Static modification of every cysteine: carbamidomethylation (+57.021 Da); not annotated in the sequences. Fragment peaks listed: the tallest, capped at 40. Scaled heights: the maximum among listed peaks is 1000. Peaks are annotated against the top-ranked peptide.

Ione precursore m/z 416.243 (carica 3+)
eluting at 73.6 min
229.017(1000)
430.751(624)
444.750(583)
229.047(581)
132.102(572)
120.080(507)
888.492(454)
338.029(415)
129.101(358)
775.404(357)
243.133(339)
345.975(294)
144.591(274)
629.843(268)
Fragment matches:
132.102,y1+
775.404,b6+
888.492,b7+
444.750,b7++
243.133,y2-NH3+
120.080,imm. F
Possible sequences:
1) KRDVEFLVQL (good, 90%)
Modified residues: none | Calculated mass: 1245.7081 Da | Matched intensity: 42% | Backbone bonds with an ion: 3 of 9 | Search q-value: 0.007

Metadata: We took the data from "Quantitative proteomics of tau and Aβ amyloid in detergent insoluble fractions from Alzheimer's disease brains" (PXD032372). Derived from Homo sapiens. Recorded for this sample: material: frontal cortex; clinical group: Alzheimer's disease. Digested with Lys-N. Instrument: Orbitrap Eclipse, HCD.